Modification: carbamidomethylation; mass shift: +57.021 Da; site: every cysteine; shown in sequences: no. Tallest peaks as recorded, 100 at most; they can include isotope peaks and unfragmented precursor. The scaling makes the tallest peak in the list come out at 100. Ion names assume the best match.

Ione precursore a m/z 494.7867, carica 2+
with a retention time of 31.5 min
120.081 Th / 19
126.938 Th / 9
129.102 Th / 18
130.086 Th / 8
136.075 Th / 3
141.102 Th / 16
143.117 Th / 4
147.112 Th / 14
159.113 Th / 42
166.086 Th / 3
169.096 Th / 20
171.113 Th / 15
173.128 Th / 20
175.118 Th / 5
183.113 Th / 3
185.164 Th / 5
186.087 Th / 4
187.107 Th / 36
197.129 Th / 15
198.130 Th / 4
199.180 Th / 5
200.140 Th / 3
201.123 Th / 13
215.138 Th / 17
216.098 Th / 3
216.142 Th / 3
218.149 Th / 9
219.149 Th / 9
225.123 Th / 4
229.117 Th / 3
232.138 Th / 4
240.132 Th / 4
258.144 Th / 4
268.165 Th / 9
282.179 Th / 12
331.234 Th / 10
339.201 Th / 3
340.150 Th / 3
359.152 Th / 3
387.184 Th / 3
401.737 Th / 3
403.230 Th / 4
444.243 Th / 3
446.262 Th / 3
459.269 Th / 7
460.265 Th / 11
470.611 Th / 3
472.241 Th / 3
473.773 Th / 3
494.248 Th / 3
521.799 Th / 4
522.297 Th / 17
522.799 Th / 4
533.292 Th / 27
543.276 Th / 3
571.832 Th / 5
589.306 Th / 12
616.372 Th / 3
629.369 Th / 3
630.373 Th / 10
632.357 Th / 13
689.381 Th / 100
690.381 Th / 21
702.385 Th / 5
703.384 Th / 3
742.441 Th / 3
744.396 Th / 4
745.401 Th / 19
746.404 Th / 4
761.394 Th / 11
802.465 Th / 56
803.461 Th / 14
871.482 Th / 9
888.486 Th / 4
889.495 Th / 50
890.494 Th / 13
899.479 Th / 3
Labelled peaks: 147.112: y1; 218.149: y2; 331.234: y3; 446.262: y4; 533.292: y5; 632.357: y6; 689.381: y7; 802.465: y8; 401.737: y8++; 889.495: y9; 187.107: b2; 129.102: y1-H2O; 130.086: y1-NH3; 200.140: y2-H2O; 201.123: y2-NH3; 258.144: y5-H2O++; 871.482: y9-H2O; 169.096: b2-H2O; 282.179: b3-H2O; 339.201: b4-H2O; 159.113: a2; 143.117: internal-LG-CO; 171.113: internal-LG; 229.117: internal-DL; 359.152: internal-GVSD; 387.184: internal-SDLA; 690.381: y7 13C; 803.461: y8 13C; 890.494: y9 13C
Putative IDs:
1) VSLGVSDLAK | near certain, 99%
Chemical formula: C43H77N11O15
Mass error: -1.2 ppm
Intensity explained: 62%
Cleavages seen: 9 of 9
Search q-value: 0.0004
Precursor neutral mass: 987.559 Da
Stretches of unproven order: none

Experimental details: The protease used was trypsin. The experiment used HCD for fragmentation.